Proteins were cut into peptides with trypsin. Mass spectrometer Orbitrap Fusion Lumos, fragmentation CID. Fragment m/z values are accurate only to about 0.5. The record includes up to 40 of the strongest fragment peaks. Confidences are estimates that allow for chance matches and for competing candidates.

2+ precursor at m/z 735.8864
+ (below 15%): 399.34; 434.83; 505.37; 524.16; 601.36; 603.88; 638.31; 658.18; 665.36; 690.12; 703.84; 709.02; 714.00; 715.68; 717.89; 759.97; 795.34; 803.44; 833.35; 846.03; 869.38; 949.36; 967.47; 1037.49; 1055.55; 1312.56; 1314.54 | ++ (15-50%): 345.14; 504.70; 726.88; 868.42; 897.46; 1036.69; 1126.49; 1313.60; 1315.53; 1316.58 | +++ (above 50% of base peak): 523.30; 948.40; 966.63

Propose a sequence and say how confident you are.
* [TMT6plex]-DAGTC[Carbamidomethyl]VDFK[TMT6plex] | 99%

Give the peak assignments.
345.14 is b1+, 505.37 is y2-H2O+, 523.30 is y2+, 524.16 is y2+ isotope, 638.31 is y3+, 726.88 is p-H2O++, 833.35 is b6+, 897.46 is y5+, 948.40 is b7+, 949.36 is b7+ isotope, 1055.55 is y7+, 1126.49 is y8+

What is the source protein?
Collagen alpha-3(VI) chain (Col6a3, E9PWQ3), residues 3233 to 3241.

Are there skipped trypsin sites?
Count: 0.

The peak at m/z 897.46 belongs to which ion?
The peak at m/z 897.46 is y5+: the last 5 residues (CVDFK), charge 1+.

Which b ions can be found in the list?
b1, b6 and b7.